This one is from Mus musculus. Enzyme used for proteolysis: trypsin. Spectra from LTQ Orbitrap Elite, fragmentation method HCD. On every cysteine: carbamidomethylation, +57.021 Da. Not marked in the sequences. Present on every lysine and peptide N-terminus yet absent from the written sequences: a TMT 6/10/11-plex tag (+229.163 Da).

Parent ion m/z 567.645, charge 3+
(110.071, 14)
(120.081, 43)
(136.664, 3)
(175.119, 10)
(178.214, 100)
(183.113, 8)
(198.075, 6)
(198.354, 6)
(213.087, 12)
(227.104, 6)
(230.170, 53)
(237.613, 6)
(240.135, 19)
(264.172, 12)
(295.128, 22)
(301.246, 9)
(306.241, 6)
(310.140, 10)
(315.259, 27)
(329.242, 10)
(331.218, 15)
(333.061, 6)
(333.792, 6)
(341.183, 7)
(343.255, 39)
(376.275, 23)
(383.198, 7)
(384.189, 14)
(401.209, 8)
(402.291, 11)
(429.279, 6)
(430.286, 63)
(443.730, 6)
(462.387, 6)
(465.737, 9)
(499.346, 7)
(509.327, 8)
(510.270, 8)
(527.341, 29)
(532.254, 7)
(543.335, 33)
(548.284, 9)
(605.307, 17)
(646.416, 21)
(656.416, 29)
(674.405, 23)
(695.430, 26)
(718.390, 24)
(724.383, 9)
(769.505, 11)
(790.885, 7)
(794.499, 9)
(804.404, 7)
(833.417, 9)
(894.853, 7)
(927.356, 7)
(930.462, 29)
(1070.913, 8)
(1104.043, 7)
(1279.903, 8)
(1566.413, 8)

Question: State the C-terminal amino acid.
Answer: Arginine (R)

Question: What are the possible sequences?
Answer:
1. IPSFPPDLGFPER, 0.99

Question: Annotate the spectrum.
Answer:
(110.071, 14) [n/a]
(120.081, 43) [Imm-F]
(136.664, 3) [n/a]
(175.119, 10) [y1]
(178.214, 100) [n/a]
(183.113, 8) [n/a]
(198.075, 6) [n/a]
(198.354, 6) [n/a]
(213.087, 12) [n/a]
(227.104, 6) [n/a]
(230.170, 53) [intact tag]
(237.613, 6) [n/a]
(240.135, 19) [n/a]
(264.172, 12) [n/a]
(295.128, 22) [n/a]
(301.246, 9) [n/a]
(306.241, 6) [n/a]
(310.140, 10) [internal-PPD]
(315.259, 27) [a1]
(329.242, 10) [n/a]
(331.218, 15) [n/a]
(333.061, 6) [n/a]
(333.792, 6) [n/a]
(341.183, 7) [n/a]
(343.255, 39) [b1]
(376.275, 23) [n/a]
(383.198, 7) [y3-H2O]
(384.189, 14) [y3-NH3]
(401.209, 8) [y3]
(402.291, 11) [n/a]
(429.279, 6) [n/a]
(430.286, 63) [n/a]
(443.730, 6) [n/a]
(462.387, 6) [n/a]
(465.737, 9) [y8^2]
(499.346, 7) [a3]
(509.327, 8) [b3-H2O]
(510.270, 8) [n/a]
(527.341, 29) [b3]
(532.254, 7) [n/a]
(543.335, 33) [n/a]
(548.284, 9) [y4]
(605.307, 17) [y5]
(646.416, 21) [a4]
(656.416, 29) [n/a]
(674.405, 23) [b4]
(695.430, 26) [n/a]
(718.390, 24) [y6]
(724.383, 9) [n/a]
(769.505, 11) [n/a]
(790.885, 7) [n/a]
(794.499, 9) [n/a]
(804.404, 7) [n/a]
(833.417, 9) [y7]
(894.853, 7) [n/a]
(927.356, 7) [n/a]
(930.462, 29) [y8]
(1070.913, 8) [n/a]
(1104.043, 7) [n/a]
(1279.903, 8) [n/a]
(1566.413, 8) [n/a]

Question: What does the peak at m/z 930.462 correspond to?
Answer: It is y8 at m/z 930.462: the last 8 residues (PDLGFPER), charge 1+.

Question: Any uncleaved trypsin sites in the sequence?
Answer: Missed sites: 0.